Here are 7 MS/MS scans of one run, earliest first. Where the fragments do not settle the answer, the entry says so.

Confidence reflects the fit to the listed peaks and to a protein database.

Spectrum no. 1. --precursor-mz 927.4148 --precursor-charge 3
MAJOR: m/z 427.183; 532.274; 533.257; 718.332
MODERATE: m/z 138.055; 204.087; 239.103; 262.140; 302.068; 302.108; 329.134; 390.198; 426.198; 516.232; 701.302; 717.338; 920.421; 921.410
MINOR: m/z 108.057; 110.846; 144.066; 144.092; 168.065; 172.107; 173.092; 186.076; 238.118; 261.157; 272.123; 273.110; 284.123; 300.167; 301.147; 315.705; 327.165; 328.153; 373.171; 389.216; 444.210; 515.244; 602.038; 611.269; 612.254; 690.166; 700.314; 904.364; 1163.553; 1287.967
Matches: unassigned

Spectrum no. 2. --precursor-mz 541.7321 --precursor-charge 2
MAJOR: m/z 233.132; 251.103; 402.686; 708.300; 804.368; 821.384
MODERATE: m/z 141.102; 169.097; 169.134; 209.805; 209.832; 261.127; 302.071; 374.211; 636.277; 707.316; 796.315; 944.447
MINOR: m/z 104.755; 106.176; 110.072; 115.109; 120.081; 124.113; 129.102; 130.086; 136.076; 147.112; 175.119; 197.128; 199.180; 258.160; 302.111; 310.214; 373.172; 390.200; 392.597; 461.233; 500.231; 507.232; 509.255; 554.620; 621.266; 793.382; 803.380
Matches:
1. DYPAEC[Carbamidomethyl]ATR - probable, 95%
Modified residues: carbamidomethylation on C6
Error: -0.2 ppm
Bonds covered: 5 of 8
Source protein: RNA methyltransferase (BSQ49_04770, A0A3S6QNN4)
Peak annotations:
mz,ion
175.119,y1 +R
507.232,y4 +C[Carbamidomethyl]AT
636.277,y5 +E
707.316,y6 +A
804.368,y7 +P
402.686,y7++
258.160,y2-H2O
251.103,a2
136.076,imm. Y
Likely co-fragmented peptide: M[Oxidation]IISC[Carbamidomethyl]ANEK, 2+, precursor 541.25. Ions: y1 147.112, b2 261.127, b3 374.211, y3 390.200, y4 461.233, y5 621.266, y6 708.300, y7 821.384

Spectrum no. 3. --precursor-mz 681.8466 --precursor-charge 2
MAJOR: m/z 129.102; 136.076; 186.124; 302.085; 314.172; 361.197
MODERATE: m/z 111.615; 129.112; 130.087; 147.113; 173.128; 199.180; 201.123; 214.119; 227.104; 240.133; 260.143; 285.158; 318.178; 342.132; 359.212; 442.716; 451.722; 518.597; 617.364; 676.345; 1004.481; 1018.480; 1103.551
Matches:
1. MKVESWQGVNGK - probable, 85%
Modified residues: none
Error: +1.8 ppm
Bonds covered: 4 of 11
Source protein: Uncharacterized protein (BSQ49_12250, A0A3Q8CZK6)
Peak annotations:
mz,ion
147.113,y1 +K
318.178,y3 +NG
1004.481,y9
1103.551,y10 +V
260.143,b2 +MK
359.212,b3 +V
129.102,y1-H2O
130.087,y1-NH3
186.124,y2-H2O

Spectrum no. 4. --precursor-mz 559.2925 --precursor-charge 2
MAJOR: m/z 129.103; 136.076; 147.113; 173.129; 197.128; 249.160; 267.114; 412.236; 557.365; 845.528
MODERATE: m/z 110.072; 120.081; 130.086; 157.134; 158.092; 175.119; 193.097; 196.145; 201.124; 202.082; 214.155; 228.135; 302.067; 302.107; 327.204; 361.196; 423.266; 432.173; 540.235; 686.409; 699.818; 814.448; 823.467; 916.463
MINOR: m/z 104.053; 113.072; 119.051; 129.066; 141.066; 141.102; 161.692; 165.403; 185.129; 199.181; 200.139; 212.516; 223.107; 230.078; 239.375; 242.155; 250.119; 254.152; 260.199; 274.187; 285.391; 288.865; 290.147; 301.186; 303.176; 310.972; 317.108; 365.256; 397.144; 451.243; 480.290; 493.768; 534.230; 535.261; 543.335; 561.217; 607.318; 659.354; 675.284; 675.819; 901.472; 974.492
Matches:
1. MYHEPLSLK - likely, 70%
Peak annotations:
mz,ion
147.113,y1 +K
260.199,y2 +L
557.365,y5 +PLS
686.409,y6 +E
823.467,y7 +H
412.236,y7++
493.768,y8++ +Y
432.173,b3 +MYH
561.217,b4 +E
129.103,y1-H2O
130.086,y1-NH3
267.114,a2
104.053,imm. M
110.072,imm. H
136.076,imm. Y

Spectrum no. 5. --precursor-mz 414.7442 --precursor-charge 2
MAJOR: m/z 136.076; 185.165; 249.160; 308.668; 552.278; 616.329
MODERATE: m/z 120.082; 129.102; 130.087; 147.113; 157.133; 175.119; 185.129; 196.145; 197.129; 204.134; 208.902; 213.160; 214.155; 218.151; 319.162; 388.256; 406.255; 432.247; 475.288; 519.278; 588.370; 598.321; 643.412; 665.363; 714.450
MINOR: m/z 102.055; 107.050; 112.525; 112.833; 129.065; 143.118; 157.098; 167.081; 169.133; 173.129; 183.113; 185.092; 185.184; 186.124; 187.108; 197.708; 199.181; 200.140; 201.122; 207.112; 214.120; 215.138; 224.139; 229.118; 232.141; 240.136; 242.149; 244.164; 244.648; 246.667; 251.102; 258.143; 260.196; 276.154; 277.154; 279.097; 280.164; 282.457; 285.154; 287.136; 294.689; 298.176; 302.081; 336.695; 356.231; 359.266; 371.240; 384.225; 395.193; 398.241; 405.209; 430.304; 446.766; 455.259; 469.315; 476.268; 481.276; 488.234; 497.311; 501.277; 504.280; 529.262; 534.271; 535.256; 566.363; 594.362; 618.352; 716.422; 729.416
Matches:
1. VLDPVSAK - unlikely, 20%
2. VLPDVSAK - unlikely, 5%
These differ by one swap of neighbours.
Peak annotations (top candidate):
mz,ion
147.113,y1 +K
218.151,y2 +A
616.329,y6
308.668,y6++
729.416,y7 +L
213.160,b2 +VL
129.102,y1-H2O
130.087,y1-NH3
200.140,y2-H2O
201.122,y2-NH3
242.149,y5-H2O++
598.321,y6-H2O
185.165,a2
240.136,int(VSA-H2O)
258.143,int(VSA)
Likely co-fragmented peptide: LAGGVAVIK, 2+, precursor 414.27. Ions: b2 185.129, y2 260.196, y3 359.266, b5 398.241, y4 430.304, y7 643.412, y8 714.450

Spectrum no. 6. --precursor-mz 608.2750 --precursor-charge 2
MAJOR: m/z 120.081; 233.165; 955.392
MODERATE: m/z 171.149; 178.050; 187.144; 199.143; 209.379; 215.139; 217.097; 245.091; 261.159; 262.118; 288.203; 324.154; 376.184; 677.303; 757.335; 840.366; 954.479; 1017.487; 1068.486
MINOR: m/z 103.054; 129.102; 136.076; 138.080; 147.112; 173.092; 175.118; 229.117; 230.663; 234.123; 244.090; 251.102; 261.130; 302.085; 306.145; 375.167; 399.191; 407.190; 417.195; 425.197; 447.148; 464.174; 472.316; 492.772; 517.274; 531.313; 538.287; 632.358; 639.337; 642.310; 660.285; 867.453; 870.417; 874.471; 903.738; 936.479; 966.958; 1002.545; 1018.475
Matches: none found

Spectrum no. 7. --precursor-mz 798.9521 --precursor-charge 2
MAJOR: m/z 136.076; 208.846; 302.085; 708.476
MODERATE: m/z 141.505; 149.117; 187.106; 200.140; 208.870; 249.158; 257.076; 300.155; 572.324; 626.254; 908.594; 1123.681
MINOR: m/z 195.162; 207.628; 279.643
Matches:
1. IDASSGGTTVPPLIIR - probable, 90%
Modified residues: none
Error: +0.9 ppm
Bonds covered: 4 of 15
Source protein: DUF2179 domain-containing protein (BSQ49_08900, A0A3Q8CYZ5)
Peak annotations:
mz,ion
708.476,y6
908.594,y8 +TV
1123.681,y11 +GGT
300.155,b3 +IDA

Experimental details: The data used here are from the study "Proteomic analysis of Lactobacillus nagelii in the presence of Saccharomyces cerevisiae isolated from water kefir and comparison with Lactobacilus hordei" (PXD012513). Experimental condition: organism: Liquorilactobacillus hordei; strain: TMW 1.1822; material: whole culture cells; treatment: none (single culture); time: 10 hour; medium: water kefir medium. Protease for the digest: trypsin. Recorded with HCD fragmentation (instrument: Q Exactive HF).